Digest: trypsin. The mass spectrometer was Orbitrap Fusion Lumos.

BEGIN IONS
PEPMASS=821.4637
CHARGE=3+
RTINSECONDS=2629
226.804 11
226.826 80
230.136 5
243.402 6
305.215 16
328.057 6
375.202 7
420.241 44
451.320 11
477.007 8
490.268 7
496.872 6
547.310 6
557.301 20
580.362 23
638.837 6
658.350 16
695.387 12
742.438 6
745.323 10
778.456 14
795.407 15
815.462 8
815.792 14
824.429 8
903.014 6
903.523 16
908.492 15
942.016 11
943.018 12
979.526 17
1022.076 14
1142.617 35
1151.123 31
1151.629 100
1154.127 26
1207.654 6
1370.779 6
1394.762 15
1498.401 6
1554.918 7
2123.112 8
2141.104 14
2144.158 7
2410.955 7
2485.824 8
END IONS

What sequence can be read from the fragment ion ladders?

Converting the precursor at m/z 821.4637 (3+) to neutral mass gives 2461.369 Da.

y ladder (C-terminus first), start = water + proton (19.018):
y1 451.320: +432.302 = K(+304.21)
y2 580.362: +129.042 = E
y3 695.387: +115.025 = D
y4 824.429: +129.042 = E
y6 1370.779: +546.350 = a gap, perhaps K(+304.21) + N
Last y ion to MH+: 1091.60 = an unresolved gap

b series, N-terminal residue first, counted from a proton (1.007):
b1 420.241: +419.234 = D with the terminal +304.21
b2 557.301: +137.060 = H
b3 658.350: +101.049 = T
b4 795.407: +137.057 = H
b5 908.492: +113.085 = L/I
b6 979.526: +71.034 = A

Across the two ladders, b 979.526 to the complement of y 1370.779: 113.08 = L/I

These steps get as far as [TMTpro]-DHTHLAL(546.350 Da)EDEK[TMTpro], leaving the gaps open. Leu and Ile weigh the same, so both are written L.

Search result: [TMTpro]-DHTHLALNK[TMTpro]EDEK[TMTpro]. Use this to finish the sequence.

NK[TMTpro] accounts for the 546.350 gap (calc. 546.345).
The peptide's calculated mass is 2461.375 Da.

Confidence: 99%
Peak assignments:
451.320  y1
580.362  y2
695.387  y3
824.429  y4
1370.779  y6
742.438  y7++
903.014  y10++
1022.076  y12++
420.241  b1
557.301  b2
658.350  b3
795.407  b4
908.492  b5
979.526  b6
490.268  b6++
942.016  b11++
815.462  precursor-H2O+++
815.792  precursor-NH3+++
305.215  tag ion